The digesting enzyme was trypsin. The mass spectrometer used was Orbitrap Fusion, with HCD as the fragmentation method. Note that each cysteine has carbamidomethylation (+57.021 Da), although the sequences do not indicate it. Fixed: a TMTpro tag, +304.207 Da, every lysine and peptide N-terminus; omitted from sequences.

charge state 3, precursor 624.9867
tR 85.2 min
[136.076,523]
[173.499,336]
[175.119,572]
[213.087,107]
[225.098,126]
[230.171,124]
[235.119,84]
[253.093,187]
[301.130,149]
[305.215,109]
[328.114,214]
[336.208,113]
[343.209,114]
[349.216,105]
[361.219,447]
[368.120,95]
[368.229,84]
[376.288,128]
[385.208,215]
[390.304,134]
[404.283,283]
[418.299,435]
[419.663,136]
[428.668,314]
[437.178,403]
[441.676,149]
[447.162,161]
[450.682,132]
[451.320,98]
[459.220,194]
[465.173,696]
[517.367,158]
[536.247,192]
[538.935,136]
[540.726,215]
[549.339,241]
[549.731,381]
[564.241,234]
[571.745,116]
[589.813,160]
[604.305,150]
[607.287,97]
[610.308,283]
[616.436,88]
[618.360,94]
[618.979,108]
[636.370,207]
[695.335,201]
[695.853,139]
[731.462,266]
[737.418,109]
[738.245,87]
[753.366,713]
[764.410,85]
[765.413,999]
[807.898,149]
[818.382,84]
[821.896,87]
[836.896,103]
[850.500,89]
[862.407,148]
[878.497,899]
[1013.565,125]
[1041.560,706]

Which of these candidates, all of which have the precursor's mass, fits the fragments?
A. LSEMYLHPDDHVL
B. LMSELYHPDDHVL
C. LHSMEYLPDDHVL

Choice B (LMSELYHPDDHVL).

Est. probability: 0.99
Labelled peaks: 136.076 (immonium Y), 305.215 (intact tag), 328.114 (int. PDD), 368.120 (int. DDH), 368.229 (y3), 390.304 (a1), 418.299 (b1), 465.173 (int. HPDD), 549.339 (b2), 564.241 (int. PDDHV), 589.813 (b7++), 618.360 (b3-H2O), 618.979 (p-H2O+++), 636.370 (b3), 695.335 (y6), 695.853 (b9++), 737.418 (a4), 753.366 (b10++), 765.413 (b4), 821.896 (b11++), 850.500 (a5), 878.497 (b5), 1013.565 (a6), 1041.560 (b6)